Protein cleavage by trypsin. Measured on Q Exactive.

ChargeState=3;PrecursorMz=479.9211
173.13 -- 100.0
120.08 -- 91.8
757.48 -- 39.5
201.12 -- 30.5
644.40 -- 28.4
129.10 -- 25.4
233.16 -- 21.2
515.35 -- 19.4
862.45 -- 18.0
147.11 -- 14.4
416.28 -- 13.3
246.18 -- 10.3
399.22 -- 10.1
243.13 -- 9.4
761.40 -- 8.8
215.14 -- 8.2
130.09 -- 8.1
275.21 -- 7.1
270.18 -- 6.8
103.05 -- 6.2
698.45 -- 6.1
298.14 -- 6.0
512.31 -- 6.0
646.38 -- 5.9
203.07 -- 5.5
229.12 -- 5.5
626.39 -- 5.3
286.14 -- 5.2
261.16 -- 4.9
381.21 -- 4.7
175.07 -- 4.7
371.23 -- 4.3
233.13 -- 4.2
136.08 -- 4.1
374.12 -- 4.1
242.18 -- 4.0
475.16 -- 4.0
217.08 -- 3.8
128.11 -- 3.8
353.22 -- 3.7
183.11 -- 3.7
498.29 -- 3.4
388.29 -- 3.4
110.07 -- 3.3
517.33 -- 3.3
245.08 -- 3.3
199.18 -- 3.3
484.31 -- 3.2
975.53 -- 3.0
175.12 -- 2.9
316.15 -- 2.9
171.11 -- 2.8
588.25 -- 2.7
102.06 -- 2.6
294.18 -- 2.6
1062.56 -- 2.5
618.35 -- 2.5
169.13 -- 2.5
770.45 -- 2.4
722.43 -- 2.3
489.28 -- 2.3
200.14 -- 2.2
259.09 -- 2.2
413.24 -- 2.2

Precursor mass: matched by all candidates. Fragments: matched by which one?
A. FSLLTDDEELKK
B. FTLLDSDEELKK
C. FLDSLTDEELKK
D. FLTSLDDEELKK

C, which is FLDSLTDEELKK. Series b and y, matched ions: 7 for A, 7 for B, 10 for C and 8 for D.

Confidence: 0.99
Annotation: 102.06 -> immonium E | 120.08 -> immonium F | 129.10 -> y1-H2O | 130.09 -> y1-NH3 | 147.11 -> y1 | 233.16 -> a2 | 261.16 -> b2 | 275.21 -> y2 | 298.14 -> int. LDS-H2O | 316.15 -> int. LDS | 353.22 -> int. ELK-H2O | 371.23 -> int. ELK | 374.12 -> int. DEE | 388.29 -> y3 | 475.16 -> int. TDEE | 517.33 -> y4 | 646.38 -> y5 | 761.40 -> y6 | 862.45 -> y7 | 975.53 -> y8 | 1062.56 -> y9